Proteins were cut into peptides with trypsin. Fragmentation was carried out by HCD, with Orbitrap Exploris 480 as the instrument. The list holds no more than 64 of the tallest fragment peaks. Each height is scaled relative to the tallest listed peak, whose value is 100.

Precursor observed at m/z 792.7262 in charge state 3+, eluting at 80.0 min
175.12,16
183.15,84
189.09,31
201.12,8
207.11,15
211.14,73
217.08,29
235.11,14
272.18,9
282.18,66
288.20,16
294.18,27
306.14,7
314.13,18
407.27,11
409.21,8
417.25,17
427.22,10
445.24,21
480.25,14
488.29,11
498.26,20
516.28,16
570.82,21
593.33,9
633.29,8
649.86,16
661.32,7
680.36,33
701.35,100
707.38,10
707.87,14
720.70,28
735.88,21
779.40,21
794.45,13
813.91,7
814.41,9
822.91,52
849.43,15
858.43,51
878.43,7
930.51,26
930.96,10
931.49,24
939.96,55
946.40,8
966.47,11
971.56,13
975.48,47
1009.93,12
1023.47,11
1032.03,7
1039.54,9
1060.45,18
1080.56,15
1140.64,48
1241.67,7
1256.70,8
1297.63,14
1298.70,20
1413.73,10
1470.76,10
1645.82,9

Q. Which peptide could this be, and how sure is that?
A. SEPLAYASSGN(+0.98)GTPLHLSGELFK, 0.99

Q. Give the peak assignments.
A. 183.15: int PL-CO, 211.14: int PL, 282.18: int PLA, 939.96: y18(2+), 822.91: y16(2+), 858.43: y17(2+), 1140.64: y10, 975.48: y19(2+), 680.36: y6, 189.09: a2, 217.08: b2, 720.70: y21(3+), 294.18: y2, 930.51: y8, 570.82: y10(2+), 735.88: y14(2+), 779.40: y15(2+), 445.24: int PLAY, 1298.70: y12, 498.26: b5, 1060.45: b11-H2O, 314.13: b3, 649.86: y12(2+), 516.28: int PLAYA, 1080.56: y21(2+), 849.43: y17-H2O(2+), 207.11: int AY-CO, 480.25: b5-H2O, 707.87: y13(2+)+i, 235.11: int AY, 966.47: y19-H2O(2+), 407.27: y3, 1413.73: y13, 707.38: y13(2+), 1470.76: y14, 930.96: y18-H2O(2+), 427.22: b4, 593.33: y5, 814.41: y16-NH3(2+), 201.12: int LS, 409.21: b4-H2O, 1032.03: y20(2+), 813.91: y16-H2O(2+), 306.14: int AYA, 661.32: b6